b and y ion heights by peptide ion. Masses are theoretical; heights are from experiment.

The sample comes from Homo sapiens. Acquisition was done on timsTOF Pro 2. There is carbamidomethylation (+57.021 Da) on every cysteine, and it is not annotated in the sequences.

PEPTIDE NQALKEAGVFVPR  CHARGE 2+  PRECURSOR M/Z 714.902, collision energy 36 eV
243.109 45 b2
272.172 63 y2
314.146 77 b3
371.240 37 y3
427.230 62 b4
518.309 46 y4
617.377 17 y5
674.398 39 y6
684.367 36 b6
745.436 73 y7
755.405 17 b7
812.426 9 b8
874.478 100 y8
1002.573 64 y9
1058.563 10 b10
1115.657 33 y10
1157.631 16 b11
1186.694 58 y11
1314.753 8 y12

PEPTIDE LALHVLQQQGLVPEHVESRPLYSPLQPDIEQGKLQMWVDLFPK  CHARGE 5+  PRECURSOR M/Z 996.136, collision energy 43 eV
244.166 50 y2
435.271 18 b4
452.274 11 b8++
504.318 31 y4
516.303 26 b9++
534.340 66 b5
544.814 100 b10++
601.356 90 b11++
619.345 37 y5
647.424 9 b6
650.890 49 b12++
702.889 64 y11++
718.413 20 y6
731.400 20 y12++
775.482 12 b7
795.429 25 y13++
903.541 79 b8
904.493 33 y7
916.492 9 y15++
1022.532 61 y17++
1031.600 11 b9
1086.562 10 y18++
1088.621 31 b10
1163.592 9 y9
1201.705 10 b11
1276.676 63 y10
1298.206 85 b23++
1300.774 50 b12
1461.792 18 y12
1515.830 22 b27++

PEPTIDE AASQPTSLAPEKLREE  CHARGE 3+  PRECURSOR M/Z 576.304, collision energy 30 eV
230.114 75 b3
337.695 35 y5++
433.204 9 y3
450.743 64 y7++
486.261 27 y8++
542.803 50 y9++
546.288 29 y4
586.320 48 y10++
591.312 56 b12++
636.843 69 y11++
643.305 24 b7
674.383 36 y5
685.370 100 y12++
792.915 29 y14++
803.426 24 y6
900.479 42 y7
971.516 29 y8
1084.600 34 y9
1171.632 28 y10
1272.679 35 y11
1369.732 49 y12

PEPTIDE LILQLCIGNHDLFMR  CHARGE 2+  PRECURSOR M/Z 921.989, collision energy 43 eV
227.175 84 b2
468.318 42 b4
566.312 24 y4
932.441 50 y7
989.462 22 y8
1102.546 100 y9
1162.640 54 b10
1262.577 22 y10
1375.661 24 y11
1390.751 20 b12

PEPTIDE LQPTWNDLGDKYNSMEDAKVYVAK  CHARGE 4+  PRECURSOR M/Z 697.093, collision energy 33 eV
317.218 12 y3
389.745 55 y7++
447.258 31 y8++
480.282 66 y4
511.779 12 y9++
577.300 14 y10++
579.350 41 y5
626.330 51 b5
677.837 100 y12++
707.445 26 y6
759.369 26 y13++
778.482 90 y7
882.406 11 b15++
893.509 31 y8
965.983 65 y17++
1022.552 12 y9
1023.496 76 y18++
1080.518 74 y19++
1153.592 11 y10
1173.557 12 y20++
1224.081 73 y21++
1240.624 24 y11
1272.607 13 y22++
1354.667 13 y12
1517.730 12 y13

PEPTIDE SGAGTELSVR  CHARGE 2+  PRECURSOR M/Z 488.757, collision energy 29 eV
274.187 46 y2
474.303 19 y4
603.346 100 y5
616.294 19 b7
704.394 65 y6
761.415 94 y7
832.452 94 y8

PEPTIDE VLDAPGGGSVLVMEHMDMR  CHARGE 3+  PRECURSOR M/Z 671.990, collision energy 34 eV
213.160 58 b2
306.159 36 y2
328.187 100 b3
345.147 59 y5++
399.224 49 b4
421.186 34 y3
552.227 53 y4
581.264 57 y9++
689.286 36 y5
754.373 31 b9
759.847 15 y14++
808.373 33 y15++
818.328 18 y6
843.892 28 y16++
853.441 30 b10
949.369 54 y7
1048.437 33 y8
1161.521 31 y9
1260.590 10 y10
1347.622 7 y11